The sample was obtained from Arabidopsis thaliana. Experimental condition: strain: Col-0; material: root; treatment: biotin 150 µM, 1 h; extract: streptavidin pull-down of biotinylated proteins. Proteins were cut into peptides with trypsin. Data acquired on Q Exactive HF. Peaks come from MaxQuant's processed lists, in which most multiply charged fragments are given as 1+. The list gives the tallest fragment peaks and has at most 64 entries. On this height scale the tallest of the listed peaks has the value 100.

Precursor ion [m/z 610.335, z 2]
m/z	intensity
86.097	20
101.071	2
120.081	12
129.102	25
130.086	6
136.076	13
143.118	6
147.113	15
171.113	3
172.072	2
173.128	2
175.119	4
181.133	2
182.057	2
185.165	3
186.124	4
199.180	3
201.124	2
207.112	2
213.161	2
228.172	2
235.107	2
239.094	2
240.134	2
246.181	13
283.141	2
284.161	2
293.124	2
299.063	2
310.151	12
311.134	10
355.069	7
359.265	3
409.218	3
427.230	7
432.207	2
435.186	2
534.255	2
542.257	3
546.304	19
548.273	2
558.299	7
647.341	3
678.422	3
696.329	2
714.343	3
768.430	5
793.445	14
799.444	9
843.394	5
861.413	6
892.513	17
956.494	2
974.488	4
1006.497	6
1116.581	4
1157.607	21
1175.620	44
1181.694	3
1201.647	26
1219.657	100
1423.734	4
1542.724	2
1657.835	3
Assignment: [+27.9949]-NGKVDTAFIVK - 80%
Labelled peaks: 129.102 y1-H2O; 86.097 immonium L/I; 892.513 y8; 147.113 y1; 793.445 y7; 246.181 y2; 310.151 b3-H2O; 120.081 immonium F; 311.134 b3-NH3; 427.230 b4; 130.086 y1-NH3; 861.413 b8; 843.394 b8-H2O; 974.488 b9; 714.343 b7; 409.218 b4-H2O; 678.422 y6; 359.265 y3; 542.257 b5; 435.186 internal-DTAF; 696.329 b7-H2O; 172.072 a2; 228.172 y2-H2O; 182.057 b2-H2O